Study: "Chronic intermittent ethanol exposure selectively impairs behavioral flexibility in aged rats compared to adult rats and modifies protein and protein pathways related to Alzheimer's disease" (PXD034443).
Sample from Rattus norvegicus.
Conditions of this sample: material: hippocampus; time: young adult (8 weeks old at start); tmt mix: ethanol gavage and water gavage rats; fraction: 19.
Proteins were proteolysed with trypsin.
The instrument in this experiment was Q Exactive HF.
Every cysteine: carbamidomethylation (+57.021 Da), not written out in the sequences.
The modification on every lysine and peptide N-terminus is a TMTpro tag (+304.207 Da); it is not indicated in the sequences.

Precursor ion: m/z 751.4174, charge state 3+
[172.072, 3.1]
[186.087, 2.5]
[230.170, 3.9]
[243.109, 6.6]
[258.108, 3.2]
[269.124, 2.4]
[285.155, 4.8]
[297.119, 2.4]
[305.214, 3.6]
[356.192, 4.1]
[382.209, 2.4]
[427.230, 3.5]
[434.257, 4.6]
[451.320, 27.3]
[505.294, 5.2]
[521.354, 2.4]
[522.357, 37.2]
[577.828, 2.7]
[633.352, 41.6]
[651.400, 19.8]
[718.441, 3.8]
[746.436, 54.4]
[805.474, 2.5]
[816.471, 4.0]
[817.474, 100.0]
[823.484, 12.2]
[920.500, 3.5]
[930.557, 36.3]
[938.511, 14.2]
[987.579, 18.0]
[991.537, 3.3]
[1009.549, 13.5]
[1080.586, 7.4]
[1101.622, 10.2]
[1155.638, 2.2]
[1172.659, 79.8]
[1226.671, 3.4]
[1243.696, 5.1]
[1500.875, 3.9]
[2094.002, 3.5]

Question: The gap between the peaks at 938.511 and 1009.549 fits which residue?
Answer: The residue matching the gap of 71.038 is alanine (A), residue mass 71.037.

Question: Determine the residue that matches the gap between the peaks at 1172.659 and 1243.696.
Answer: A residue mass of 71.037, that of alanine (A), matches the observed gap of 71.037.

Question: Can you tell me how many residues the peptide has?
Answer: Residues: 17.

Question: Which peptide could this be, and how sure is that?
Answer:
1) EAQLALGNAAADATEAK (prob. 99%)

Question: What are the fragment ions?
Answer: 172.072 (int(GN)), 186.087 (int(NA)), 243.109 (int(GNA)), 258.108 (int(AAD)), 285.155 (int(LGN)), 305.214 (tag ion), 356.192 (int(ALGN)), 434.257 (b1), 451.320 (y1), 505.294 (b2), 522.357 (y2), 633.352 (b3), 651.400 (y3), 718.441 (a4), 746.436 (b4), 805.474 (y5-H2O), 817.474 (b5), 823.484 (y5), 920.500 (y6-H2O), 930.557 (b6), 938.511 (y6), 987.579 (b7), 991.537 (y7-H2O), 1009.549 (y7), 1080.586 (y8), 1101.622 (b8), 1155.638 (b9-NH3), 1172.659 (b9), 1226.671 (b10-NH3), 1243.696 (b10)

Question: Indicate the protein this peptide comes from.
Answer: Laminin subunit gamma-1 (Lamc1, F1MAA7), residues 1405 to 1421 (shared; other genes: 1).

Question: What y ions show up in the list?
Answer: y1, y2, y3, y5, y6, y7 and y8.